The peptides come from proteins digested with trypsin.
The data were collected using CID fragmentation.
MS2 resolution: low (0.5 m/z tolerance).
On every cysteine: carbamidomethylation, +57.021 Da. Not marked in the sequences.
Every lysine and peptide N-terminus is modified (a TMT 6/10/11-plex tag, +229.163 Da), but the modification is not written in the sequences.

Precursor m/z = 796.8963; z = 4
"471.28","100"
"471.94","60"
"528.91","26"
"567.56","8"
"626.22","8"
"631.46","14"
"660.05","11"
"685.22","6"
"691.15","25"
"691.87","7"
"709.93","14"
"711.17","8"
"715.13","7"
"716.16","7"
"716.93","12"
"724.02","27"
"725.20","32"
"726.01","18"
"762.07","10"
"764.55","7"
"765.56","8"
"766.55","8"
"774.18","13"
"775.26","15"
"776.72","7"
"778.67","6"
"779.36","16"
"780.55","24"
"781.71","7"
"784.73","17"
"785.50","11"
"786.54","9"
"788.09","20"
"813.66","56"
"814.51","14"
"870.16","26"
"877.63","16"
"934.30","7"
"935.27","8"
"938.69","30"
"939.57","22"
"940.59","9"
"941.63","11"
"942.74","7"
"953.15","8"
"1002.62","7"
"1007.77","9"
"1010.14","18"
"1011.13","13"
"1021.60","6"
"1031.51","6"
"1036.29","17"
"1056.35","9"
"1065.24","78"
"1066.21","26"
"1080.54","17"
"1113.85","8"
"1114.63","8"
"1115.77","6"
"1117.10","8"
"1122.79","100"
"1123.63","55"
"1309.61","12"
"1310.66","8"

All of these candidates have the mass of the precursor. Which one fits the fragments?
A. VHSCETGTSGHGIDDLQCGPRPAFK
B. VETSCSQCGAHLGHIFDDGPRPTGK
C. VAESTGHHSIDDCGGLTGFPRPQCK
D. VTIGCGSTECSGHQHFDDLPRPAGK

Select B (VETSCSQCGAHLGHIFDDGPRPTGK).

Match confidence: 99%
Peak annotations: y7²⁺ 471.28, y8²⁺ 528.91, y15³⁺ 626.22, y4 631.46, y10²⁺ 660.05, b11²⁺ 724.02, b12²⁺ 780.55, y13²⁺ 813.66, y14²⁺ 870.16, b14²⁺ 877.63, y15²⁺ 938.69, y7 941.63, y7+i 942.74, y17²⁺ 1002.62, b16²⁺ 1007.77, b7 1021.60, b17²⁺ 1065.24, b18²⁺ 1122.79, b10 1309.61, b10+i 1310.66